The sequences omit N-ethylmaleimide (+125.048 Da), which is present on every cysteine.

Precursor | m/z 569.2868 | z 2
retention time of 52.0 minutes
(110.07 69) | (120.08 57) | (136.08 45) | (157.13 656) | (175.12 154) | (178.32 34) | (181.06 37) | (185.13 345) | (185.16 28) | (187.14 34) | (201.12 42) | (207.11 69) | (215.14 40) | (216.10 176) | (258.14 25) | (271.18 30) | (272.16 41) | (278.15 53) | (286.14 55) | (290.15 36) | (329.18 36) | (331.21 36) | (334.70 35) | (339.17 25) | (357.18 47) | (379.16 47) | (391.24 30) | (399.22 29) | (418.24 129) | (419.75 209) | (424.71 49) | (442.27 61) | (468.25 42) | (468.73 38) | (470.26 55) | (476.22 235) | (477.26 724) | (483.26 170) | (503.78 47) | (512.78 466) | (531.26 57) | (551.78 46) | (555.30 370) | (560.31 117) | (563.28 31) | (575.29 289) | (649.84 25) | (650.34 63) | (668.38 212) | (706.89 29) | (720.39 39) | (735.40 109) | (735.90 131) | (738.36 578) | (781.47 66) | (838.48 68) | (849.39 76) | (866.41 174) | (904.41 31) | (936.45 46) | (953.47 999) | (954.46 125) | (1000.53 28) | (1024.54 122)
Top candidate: ALSQYVWDR
How sure: 99%
Modified residues: none; Chemical formula: C52H76N14O15; Mass error: -2.1 ppm; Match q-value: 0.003; Neutral mass: 1136.559 Da; Termini: one end was not made by the enzyme; Order not shown by the fragments: A1-L2
Marked peaks: imm Y at 136.08, a2 at 157.13, y1 at 175.12, b2 at 185.13, y2 at 290.15, internal-LSQ at 329.18, internal-SQY at 379.16, y6-H2O++ at 424.71, y3 at 476.22, b5 at 563.28, y4 at 575.29, y5 at 738.36, y6-NH3 at 849.39, y6 at 866.41

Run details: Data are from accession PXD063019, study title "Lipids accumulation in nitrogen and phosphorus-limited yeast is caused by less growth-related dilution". The study's record names Yarrowia lipolytica and Rhodotorula toruloides. Experimental condition: strain: IFO0880; material: cells; method: label-free data-dependent acquisition, Orbitrap Fusion Lumos. Protease: trypsin. Ion dissociation was performed by HCD.